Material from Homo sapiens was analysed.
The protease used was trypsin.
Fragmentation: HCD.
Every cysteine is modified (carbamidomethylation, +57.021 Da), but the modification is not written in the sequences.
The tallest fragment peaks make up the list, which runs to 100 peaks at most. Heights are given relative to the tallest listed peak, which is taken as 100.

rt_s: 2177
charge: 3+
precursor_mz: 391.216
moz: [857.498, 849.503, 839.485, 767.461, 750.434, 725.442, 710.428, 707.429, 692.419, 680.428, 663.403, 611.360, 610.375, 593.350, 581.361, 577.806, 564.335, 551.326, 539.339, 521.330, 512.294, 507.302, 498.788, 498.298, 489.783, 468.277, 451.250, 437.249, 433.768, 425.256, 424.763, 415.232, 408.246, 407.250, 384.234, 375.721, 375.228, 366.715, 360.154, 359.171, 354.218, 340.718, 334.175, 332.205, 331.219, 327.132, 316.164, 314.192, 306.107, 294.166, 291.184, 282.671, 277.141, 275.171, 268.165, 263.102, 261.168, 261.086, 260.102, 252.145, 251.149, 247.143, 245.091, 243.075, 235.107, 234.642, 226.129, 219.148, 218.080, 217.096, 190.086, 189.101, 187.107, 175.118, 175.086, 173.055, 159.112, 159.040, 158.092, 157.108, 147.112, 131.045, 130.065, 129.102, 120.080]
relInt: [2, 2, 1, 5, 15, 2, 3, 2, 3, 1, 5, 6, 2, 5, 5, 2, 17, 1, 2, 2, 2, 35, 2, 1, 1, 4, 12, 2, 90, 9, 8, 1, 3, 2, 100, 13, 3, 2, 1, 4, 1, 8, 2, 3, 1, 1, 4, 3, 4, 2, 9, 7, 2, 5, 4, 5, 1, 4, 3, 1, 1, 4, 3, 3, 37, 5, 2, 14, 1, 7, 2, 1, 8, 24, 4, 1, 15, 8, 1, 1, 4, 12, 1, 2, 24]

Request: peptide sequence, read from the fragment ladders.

The precursor is at m/z 391.216, its charge is 3+, and its neutral mass is 1170.626 Da.

The y ladder begins at 19.018 (water plus a proton) and is read from the C-terminus:
y1 175.118: +156.100 = R
y2 331.219: +156.101 = R
y3 468.277: +137.058 = H
y4 581.361: +113.084 = L/I
y5 680.428: +99.067 = V
y6 767.461: +87.033 = S
From the last y ion to the whole peptide (MH+): 404.17 = an unresolved gap

b series read N-terminus first; origin at a proton (1.007):
b1 159.040: +158.033 = D with the terminal +43.01
b2 306.107: +147.067 = F

From b 306.107, y 767.461 and the neutral mass: 99.07 = V

matched_peptide = [+43.0058]-DFVSVLHRR; calculated_mass = 1170.626 Da. The masses do not tell L from I, so that choice is not read from the ladders.

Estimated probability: 99%
Identified fragments:
120.080 imm(F)
131.045 a1
157.108 y1-H2O
158.092 y1-NH3
159.040 b1
159.112 int VS-CO
175.118 y1
187.107 int VS
219.148 int FV-CO
226.129 y3-NH3^2+
234.642 y3^2+
247.143 int FV
251.149 int LH
282.671 y4-NH3^2+
291.184 y4^2+
294.166 int HR
306.107 b2
314.192 y2-NH3
316.164 int FVS-H2O
331.219 y2
332.205 y5-NH3^2+
334.175 int FVS
340.718 y5^2+
375.228 y6-H2O^2+
375.721 y6-NH3^2+
384.234 y6^2+
407.250 int LHR
424.763 y7-H2O^2+
425.256 y7-NH3^2+
433.768 y7^2+
437.249 int SVLH
451.250 y3-NH3
468.277 y3
498.298 y8-H2O^2+
498.788 y8-NH3^2+
507.302 y8^2+
564.335 y4-NH3
581.361 y4
663.403 y5-NH3
680.428 y5
750.434 y6-NH3
767.461 y6
849.503 y7-NH3